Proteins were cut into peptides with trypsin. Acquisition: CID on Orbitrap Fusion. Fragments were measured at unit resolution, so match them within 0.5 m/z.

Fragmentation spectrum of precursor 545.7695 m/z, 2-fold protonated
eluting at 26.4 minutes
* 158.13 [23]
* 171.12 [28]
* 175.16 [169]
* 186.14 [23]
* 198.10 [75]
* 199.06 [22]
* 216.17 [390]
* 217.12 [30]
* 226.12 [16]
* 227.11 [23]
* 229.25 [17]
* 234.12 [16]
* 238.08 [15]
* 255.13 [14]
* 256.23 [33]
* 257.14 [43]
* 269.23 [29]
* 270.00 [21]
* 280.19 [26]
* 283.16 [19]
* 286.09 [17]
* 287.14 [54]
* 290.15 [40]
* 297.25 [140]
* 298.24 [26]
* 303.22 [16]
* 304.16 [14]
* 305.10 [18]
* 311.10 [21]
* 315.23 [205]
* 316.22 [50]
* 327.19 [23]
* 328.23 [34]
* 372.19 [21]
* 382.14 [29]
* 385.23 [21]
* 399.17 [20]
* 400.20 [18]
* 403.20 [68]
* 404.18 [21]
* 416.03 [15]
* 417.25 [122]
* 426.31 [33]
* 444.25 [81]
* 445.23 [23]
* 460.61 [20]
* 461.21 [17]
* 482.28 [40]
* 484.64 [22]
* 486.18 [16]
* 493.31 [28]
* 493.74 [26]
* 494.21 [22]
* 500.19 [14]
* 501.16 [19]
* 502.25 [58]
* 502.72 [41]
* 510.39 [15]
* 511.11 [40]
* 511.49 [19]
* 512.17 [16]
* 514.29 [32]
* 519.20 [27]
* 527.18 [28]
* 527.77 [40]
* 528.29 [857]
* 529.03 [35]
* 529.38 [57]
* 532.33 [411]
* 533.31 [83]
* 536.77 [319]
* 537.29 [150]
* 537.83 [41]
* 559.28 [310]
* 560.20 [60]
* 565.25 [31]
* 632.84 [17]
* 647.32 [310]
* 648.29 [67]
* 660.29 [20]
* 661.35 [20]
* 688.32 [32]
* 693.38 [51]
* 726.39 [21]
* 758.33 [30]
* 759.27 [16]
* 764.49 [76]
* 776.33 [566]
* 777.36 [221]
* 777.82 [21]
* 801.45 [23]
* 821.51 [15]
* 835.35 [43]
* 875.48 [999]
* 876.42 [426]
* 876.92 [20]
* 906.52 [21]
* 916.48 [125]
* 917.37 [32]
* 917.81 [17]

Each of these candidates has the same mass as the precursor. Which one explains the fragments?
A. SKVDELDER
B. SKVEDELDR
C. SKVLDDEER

Selected: B, SKVEDELDR. Matching b and y ions: 12 for A, 16 for B and 8 for C.

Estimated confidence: 99%
Matched peaks:
y_1 175.16
y_2 290.15
y_3 403.20
y_4 532.33
y_5 647.32
y_6 776.33
y_7 875.48
b_2 216.17
b_3 315.23
b_4 444.25
b_5 559.28
b_6 688.32
b_7 801.45
b_8 916.48
y_1-NH3 158.13
y_3-H2O 385.23
y_4-H2O 514.29
y_6-H2O 758.33
b_2-H2O 198.10
b_3-H2O 297.25
b_4-H2O 426.31
a_3 287.14
prec-H2O^2 536.77
y_3 M+1 404.18
b_4 M+1 445.23
y_4 M+1 533.31
b_5 M+1 560.20
y_5 M+1 648.29
y_6-H2O M+1 759.27
y_6 M+1 777.36
y_7 M+1 876.42
b_8 M+1 917.37